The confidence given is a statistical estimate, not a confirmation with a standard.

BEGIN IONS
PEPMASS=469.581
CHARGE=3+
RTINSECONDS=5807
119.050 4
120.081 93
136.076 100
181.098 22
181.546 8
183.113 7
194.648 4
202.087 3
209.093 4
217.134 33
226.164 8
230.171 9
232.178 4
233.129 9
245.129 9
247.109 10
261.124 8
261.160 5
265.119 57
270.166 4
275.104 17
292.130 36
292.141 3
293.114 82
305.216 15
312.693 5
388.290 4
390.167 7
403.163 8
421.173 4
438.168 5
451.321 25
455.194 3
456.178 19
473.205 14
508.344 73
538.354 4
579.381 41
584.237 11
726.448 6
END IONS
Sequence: YEYQPFAGK[+304.2071]
Conf.: 99%
Alternatives: none
Calculated monoisotopic mass: 1405.7203 Da; Explained intensity: 82%; Cleavages seen: 7 of 8; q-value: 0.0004; From protein: WD repeat-containing protein 1 (Wdr1, O88342); Protein positions: 96-104; Organism: Mus musculus
Labelled peaks:
451.321,y1
226.164,y1^2+
508.344,y2
579.381,y3
726.448,y4
293.114,b2
456.178,b3
584.237,b4
275.104,b2-H2O
438.168,b3-H2O
265.119,a2
217.134,internal PF-CO
245.129,internal PF
292.130,internal YQ
403.163,internal EYQ-H2O
421.173,internal EYQ
120.081,Imm-F
136.076,Imm-Y
305.216,intact tag

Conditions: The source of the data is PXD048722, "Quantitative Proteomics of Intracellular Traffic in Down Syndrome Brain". Species of origin: Mus musculus. The sample: strain: Ts65Dn x B6C3F1 offspring; material: cerebral cortex synaptic fraction; extract: Triton-insoluble synaptic fraction. For digestion, trypsin was used. Instrument | Orbitrap Fusion.